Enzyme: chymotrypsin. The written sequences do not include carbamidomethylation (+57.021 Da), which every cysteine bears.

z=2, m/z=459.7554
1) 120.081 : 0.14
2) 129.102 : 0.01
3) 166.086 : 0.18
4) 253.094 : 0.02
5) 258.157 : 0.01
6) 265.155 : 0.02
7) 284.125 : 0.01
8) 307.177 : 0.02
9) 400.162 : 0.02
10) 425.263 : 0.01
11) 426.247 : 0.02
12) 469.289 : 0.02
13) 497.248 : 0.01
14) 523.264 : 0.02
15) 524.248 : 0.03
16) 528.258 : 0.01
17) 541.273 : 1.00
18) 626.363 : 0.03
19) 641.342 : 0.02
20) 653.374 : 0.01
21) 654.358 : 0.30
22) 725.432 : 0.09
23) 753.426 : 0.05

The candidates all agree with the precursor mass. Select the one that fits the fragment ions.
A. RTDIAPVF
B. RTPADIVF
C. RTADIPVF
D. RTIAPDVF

The answer is B, RTPADIVF.

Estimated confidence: near certain
Fragment matches: imm(F) = 120.081, y1 = 166.086, b2 = 258.157, y2 = 265.155, internal PAD = 284.125, b4 = 426.247, b5-18 = 523.264, b5-17 = 524.248, b5 = 541.273, a6 = 626.363, b6 = 654.358, a7 = 725.432, b7 = 753.426